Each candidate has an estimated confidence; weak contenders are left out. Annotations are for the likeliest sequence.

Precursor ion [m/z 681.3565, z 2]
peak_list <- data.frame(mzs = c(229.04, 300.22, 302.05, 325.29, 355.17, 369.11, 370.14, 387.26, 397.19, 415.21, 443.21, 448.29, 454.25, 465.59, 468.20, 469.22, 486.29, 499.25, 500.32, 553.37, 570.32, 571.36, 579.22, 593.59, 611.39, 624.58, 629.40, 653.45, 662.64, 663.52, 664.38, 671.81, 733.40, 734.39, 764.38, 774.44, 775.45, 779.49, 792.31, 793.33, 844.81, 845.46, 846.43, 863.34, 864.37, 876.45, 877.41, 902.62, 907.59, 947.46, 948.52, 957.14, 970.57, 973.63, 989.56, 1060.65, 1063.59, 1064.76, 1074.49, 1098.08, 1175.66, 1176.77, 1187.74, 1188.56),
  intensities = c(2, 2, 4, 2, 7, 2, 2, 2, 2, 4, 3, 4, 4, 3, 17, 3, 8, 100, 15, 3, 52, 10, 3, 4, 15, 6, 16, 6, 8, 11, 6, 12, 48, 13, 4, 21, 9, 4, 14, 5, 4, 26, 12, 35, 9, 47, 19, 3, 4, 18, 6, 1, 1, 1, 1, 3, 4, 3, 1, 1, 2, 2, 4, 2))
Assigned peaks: 499.25 (y4); 570.32 (y5 +A); 733.40 (y6 +Y); 876.45 (y7 +E(me)); 947.46 (y8 +A); 1060.65 (y9 +L); 302.05 (b3 +SVD); 415.21 (b4 +L); 486.29 (b5 +A); 792.31 (b7 +E(me)Y); 863.34 (b8 +A); 1074.49 (b10 +PN); 553.37 (y5-17); 397.19 (b4-18); 468.20 (b5-18); 611.39 (b6-18); 774.44 (b7-18); 845.46 (b8-18); 764.38 (a7); 500.32 (y4 isotope); 571.36 (y5 isotope); 734.39 (y6 isotope); 775.45 (b7-18 isotope); 793.33 (b7 isotope); 846.43 (b8-18 isotope); 864.37 (b8 isotope); 877.41 (y7 isotope); 948.52 (y8 isotope)
Suggested sequence: SVDLAE(me)YAPNLR [90%]
PTMs: methylation on E6; Mass error: -0.2 ppm; Matched intensity: 78%; Bond coverage: 7 of 11; Residues whose order the peaks leave open: S1-D3, P9-N10, L11-R12

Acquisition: Sample origin: Homo sapiens. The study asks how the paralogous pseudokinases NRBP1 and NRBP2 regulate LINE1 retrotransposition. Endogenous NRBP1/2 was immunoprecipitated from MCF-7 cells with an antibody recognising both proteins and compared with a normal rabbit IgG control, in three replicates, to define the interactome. Sample details: strain: MCF-7; material: cells; extract: immunoprecipitate, in-gel trypsin digest. Digestion protease: trypsin. Fragment m/z values are accurate only to about 0.5.